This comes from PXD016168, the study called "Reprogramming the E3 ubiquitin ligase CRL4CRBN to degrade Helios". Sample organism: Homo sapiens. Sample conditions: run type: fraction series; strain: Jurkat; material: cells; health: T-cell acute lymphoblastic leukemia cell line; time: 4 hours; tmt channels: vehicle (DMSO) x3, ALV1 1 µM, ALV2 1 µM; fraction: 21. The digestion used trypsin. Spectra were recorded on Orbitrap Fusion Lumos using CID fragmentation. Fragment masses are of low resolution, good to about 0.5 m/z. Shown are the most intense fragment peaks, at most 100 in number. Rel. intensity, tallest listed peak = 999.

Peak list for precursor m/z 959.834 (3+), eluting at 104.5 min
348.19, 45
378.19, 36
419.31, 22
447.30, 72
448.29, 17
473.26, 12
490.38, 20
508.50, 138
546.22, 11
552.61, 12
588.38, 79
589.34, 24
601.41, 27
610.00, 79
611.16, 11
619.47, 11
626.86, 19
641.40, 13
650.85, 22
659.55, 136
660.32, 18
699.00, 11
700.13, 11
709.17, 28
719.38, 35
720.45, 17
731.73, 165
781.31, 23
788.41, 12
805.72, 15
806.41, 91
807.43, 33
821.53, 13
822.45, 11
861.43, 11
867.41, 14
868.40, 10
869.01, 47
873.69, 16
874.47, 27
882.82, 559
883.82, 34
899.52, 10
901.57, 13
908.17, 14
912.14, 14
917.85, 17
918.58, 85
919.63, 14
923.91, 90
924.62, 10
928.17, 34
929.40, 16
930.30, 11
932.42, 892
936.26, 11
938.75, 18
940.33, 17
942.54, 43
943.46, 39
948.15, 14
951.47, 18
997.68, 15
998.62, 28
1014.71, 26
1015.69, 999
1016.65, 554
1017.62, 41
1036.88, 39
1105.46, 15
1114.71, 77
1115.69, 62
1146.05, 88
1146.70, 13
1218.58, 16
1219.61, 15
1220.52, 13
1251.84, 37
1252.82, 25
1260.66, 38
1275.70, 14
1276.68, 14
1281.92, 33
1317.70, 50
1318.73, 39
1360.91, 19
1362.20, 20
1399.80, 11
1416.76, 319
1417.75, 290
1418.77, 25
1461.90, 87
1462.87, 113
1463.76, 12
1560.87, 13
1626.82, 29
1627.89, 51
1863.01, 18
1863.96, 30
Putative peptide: [TMT6plex]-ENDMSPSNNVVPIHVPPTTENK[TMT6plex]
Confidence: 99%
Elemental formula: C118[13C]8H203N31[15N]2O41S; Theoretical neutral mass: 2876.4744 Da; Explained intensity: 74%; Backbone bonds with an ion: 9 of 21; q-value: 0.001; Source protein: Ras-related protein Rab-11A (RAB11A, P62491); Position in protein: 186-207; Protein's organism: Homo sapiens; Precursor neutral mass: 2876.480 Da; Order not fixed by the main ion series: E1-D3, P6-V10, P12-I13, P17-K22
Peaks accounted for: y6 = 918.58, y7 = 1015.69, y7 2+ = 508.50, y8 = 1114.71, y11 = 1461.90, y11 2+ = 731.73, y12 2+ = 781.31, y17 2+ = 1036.88, y19 2+ = 1146.05, b3 = 588.38, b4 = 719.38, b5 = 806.41, b10 = 1317.70, b11 = 1416.76, b11 2+ = 709.17, b13 = 1626.82, b14 2+ = 882.82, b15 = 1863.01, b15 2+ = 932.42, y3-H2O = 601.41, y7-NH3 = 998.62, b15-NH3 2+ = 923.91, b3 M+1 = 589.34, b5 M+1 = 807.43, y6 M+1 = 919.63, y7 M+1 = 1016.65, y8 M+1 = 1115.69, b10 M+1 = 1318.73, b11 M+1 = 1417.75